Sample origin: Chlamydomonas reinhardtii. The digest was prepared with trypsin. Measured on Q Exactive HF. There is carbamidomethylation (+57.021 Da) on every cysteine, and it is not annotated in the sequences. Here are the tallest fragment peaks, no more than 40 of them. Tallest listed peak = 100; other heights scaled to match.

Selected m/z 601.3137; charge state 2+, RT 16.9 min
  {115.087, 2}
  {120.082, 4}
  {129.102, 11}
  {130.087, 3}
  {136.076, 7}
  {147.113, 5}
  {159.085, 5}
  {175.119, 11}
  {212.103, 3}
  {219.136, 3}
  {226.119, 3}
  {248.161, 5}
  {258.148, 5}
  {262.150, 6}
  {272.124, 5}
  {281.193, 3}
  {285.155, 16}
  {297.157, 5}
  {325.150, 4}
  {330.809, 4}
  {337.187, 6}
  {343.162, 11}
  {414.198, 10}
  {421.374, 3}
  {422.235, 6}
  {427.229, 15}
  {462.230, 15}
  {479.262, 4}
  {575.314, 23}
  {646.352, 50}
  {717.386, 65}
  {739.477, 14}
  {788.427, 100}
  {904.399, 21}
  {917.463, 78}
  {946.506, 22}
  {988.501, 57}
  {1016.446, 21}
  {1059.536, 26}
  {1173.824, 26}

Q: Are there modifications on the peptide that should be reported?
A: Modifications to report: none.

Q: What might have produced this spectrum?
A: AAAAEAAALAESR, confident

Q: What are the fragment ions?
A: 175.119 is y1 +R, 262.150 is y2 +S, 462.230 is y4 +AE, 575.314 is y5 +L, 646.352 is y6 +A, 717.386 is y7 +A, 788.427 is y8 +A, 917.463 is y9 +E, 988.501 is y10 +A, 1059.536 is y11 +A, 285.155 is b4, 414.198 is b5 +E, 115.087 is a2, 272.124 is internal AAE, 343.162 is internal AAAE

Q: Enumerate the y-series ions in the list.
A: y1, y2, y4, y5, y6, y7, y8, y9, y10 and y11.

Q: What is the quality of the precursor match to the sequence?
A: m/z (calc) = 601.3122; error = +2.5 ppm.

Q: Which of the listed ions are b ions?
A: b4 and b5.